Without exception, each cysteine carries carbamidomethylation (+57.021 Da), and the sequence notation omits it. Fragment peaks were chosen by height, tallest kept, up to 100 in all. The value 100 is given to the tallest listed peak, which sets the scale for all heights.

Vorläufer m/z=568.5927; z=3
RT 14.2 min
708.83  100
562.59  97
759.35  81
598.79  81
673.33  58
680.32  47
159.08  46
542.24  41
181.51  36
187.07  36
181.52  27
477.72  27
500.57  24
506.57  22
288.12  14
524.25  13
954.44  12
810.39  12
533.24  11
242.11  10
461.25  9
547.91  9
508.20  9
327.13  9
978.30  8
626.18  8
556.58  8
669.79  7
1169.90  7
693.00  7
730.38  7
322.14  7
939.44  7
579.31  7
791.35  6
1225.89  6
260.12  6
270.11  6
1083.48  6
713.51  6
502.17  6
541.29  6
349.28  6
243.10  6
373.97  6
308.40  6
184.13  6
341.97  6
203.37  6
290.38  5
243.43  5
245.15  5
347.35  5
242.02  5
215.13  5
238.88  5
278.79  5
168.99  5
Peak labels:
mz,ion
159.08,a(2)
187.07,b(2)
260.12,a(3)
270.11,b(3)-H2O
288.12,b(3)
322.14,TGY internal
327.13,b(4)-H2O
461.25,y(4)
477.72,y(9)^2+
506.57,y(14)^3+
508.20,b(5)
533.24,y(10)-H2O^2+
542.24,y(10)^2+
562.59,prec-H2O^3+
598.79,y(11)^2+
673.33,y(6)
680.32,y(12)^2+
708.83,y(13)^2+
759.35,y(14)^2+
810.39,y(7)
954.44,y(9)
1083.48,y(10)
Likeliest peptide: DATGYLEGSHPDNTAR (secure)
Monoisotopic mass: 1702.7547 Da | Mass error: +0.9 ppm | Share of listed intensity explained: 71% | Protein match: Uncharacterized protein (CHLRE_01g025400v5, A0A2K3E6E5) | Protein positions: 2606-2621 | Taxon: Chlamydomonas reinhardtii | Precursor neutral mass: 1702.756 Da

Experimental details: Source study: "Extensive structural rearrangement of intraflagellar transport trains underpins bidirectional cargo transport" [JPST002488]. Taxon: Chlamydomonas reinhardtii. Sample conditions: strain: CC-4422 (dhc1b-3, mt+); genotype: dhc1b-3 temperature-sensitive dynein-2 heavy chain mutant; material: cilia; treatment: 34 °C for 10 hours, in situ DSSO cross-linking; medium: Tris-acetate-phosphate (TAP); extract: DSSO cross-linked peptides, size exclusion chromatography fraction; fraction: SEC A2. Proteolysis: trypsin. Spectra were acquired on Orbitrap Eclipse.